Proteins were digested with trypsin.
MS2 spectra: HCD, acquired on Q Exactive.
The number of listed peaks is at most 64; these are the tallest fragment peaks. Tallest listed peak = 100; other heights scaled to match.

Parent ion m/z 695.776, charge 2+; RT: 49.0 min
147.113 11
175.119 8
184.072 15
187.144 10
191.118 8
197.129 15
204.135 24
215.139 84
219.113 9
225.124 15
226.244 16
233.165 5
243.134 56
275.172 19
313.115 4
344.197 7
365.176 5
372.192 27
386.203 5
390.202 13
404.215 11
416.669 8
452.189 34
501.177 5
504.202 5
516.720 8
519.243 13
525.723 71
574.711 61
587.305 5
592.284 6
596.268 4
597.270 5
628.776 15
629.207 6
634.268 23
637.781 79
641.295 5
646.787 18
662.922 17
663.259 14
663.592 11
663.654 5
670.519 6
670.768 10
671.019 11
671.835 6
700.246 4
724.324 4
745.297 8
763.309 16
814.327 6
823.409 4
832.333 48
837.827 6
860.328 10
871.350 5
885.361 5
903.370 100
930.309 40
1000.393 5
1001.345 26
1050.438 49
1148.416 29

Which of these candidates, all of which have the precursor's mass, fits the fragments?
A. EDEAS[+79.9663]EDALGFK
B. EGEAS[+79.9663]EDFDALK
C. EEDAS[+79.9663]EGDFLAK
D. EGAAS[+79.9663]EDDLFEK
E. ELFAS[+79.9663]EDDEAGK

Selected: E, ELFAS[+79.9663]EDDEAGK. Looking at matched b and y ions, we get 2 for A, 1 for B, 2 for C, 1 for D and 14 for E.

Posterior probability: 99%
Peak annotations: y1 (147.113); internal FA-CO (191.118); y2 (204.135); a2 (215.139); internal FA (219.113); b2-H2O (225.124); b2 (243.134); y3 (275.172); b3-H2O (372.192); y4-H2O (386.203); b3 (390.202); y4 (404.215); y8-H3PO4 2+ (416.669); y9-H3PO4 2+ (452.189); y9 2+ (501.177); y5 (519.243); y10-H3PO4 2+ (525.723); y10 2+ (574.711); y6 (634.268); parent-H3PO4 2+ (646.787); y7-H2O (745.297); y7 (763.309); y8-H3PO4 (832.333); y9-H3PO4 (903.370); y8 (930.309); y9 (1001.345); y10-H3PO4 (1050.438); y10 (1148.416)